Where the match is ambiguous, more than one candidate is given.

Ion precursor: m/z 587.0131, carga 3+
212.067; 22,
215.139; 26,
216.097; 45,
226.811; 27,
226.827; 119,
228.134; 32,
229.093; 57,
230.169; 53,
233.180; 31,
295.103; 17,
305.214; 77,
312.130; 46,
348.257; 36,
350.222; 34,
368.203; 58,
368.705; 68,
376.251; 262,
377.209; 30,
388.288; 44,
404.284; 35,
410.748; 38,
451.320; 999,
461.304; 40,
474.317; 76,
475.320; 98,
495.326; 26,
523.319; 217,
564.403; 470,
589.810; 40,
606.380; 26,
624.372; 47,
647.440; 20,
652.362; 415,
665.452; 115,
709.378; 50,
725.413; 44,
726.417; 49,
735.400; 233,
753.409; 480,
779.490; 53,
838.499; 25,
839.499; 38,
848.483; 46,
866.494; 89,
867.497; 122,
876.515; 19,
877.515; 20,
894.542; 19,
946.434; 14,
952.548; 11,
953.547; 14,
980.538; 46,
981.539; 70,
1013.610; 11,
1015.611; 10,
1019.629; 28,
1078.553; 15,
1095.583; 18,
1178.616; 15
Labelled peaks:
- int(TL), 215.139
- int(NT), 216.097
- int(LN), 228.134
- int(NN), 229.093
- whole tag, 305.214
- a1, 348.257
- b1, 376.251
- y1, 451.320
- a2, 495.326
- b2, 523.319
- y2, 564.403
- a3, 624.372
- y3-H2O, 647.440
- b3, 652.362
- y3, 665.452
- a4, 725.413
- b4-H2O, 735.400
- b4, 753.409
- y4, 779.490
- a5, 838.499
- b5-H2O, 848.483
- b5, 866.494
- y5-NH3, 876.515
- y5-NH3 isotope, 877.515
- a6, 952.548
- b6, 980.538
Best match: [+304.2071]-AFETLNNTIK[+304.2071] (near certain, 99%)
Calculated monoisotopic mass: 1758.0173 Da; Precursor error: +0.1 ppm; Cleavages seen: 9 of 9; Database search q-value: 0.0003; Organism: Bdellovibrio bacteriovorus; Precursor neutral mass: 1758.017 Da

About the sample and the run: Organism of origin: Bdellovibrio bacteriovorus HD100. Sample conditions: strain: HD100 and K-12 MG1655; material: cell pellet; genotype: wild type; medium: Ca/HEPES buffer. The protease used was trypsin. Instrument | Orbitrap Fusion Lumos.